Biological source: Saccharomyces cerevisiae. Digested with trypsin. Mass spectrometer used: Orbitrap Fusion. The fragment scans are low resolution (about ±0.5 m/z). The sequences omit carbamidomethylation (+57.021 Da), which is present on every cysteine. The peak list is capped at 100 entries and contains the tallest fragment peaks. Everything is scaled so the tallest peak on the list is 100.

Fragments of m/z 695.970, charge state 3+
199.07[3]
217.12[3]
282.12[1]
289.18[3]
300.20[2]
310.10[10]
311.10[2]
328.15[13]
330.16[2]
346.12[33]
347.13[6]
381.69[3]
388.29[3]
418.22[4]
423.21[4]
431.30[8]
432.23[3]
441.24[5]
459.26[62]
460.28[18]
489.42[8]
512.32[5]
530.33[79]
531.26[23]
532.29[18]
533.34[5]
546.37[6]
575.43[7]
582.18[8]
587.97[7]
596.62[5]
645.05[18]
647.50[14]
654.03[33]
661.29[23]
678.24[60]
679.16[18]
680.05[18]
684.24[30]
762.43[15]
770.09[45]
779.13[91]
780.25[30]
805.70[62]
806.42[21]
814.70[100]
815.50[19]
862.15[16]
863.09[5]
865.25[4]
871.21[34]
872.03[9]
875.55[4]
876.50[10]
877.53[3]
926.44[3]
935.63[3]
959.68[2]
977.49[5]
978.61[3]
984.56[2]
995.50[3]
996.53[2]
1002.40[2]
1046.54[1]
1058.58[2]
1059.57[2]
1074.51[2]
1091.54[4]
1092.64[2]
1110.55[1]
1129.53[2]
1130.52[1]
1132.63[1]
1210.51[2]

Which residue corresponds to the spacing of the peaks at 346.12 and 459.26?
They sit 113.14 apart, and that matches leucine or isoleucine (L/I) (residue mass 113.08).

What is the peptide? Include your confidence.
[+42.0106]-SSEIAYSNTNTNTENENR (near certain, 99%)

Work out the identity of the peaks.
y2 = 289.18 | y3 = 418.22 | y4 = 532.29 | y5 = 661.29 | y6 = 762.43 | y6(2+) = 381.69 | y7 = 876.50 | y11(2+) = 654.03 | y13(2+) = 779.13 | y14(2+) = 814.70 | y15(2+) = 871.21 | y16(2+) = 935.63 | b2 = 217.12 | b3 = 346.12 | b4 = 459.26 | b5 = 530.33 | b9 = 995.50 | b11 = 1210.51 | y10-H2O(2+) = 587.97 | y11-H2O(2+) = 645.05 | y13-H2O(2+) = 770.09 | y15-H2O(2+) = 862.15 | y16-H2O(2+) = 926.44 | b2-H2O = 199.07 | b3-H2O = 328.15 | b4-H2O = 441.24 | b5-H2O = 512.32 | a4 = 431.30 | y8(2+) or b9-H2O(2+) = 489.42 | b4+i = 460.28 | b5+i = 531.26 | y4+i = 533.34 | y7+i = 877.53 | b9+i = 996.53

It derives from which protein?
Transcription regulatory protein SNF11 (SNF11, P38956), residues 2 to 19.

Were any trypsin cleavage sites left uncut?
There are none.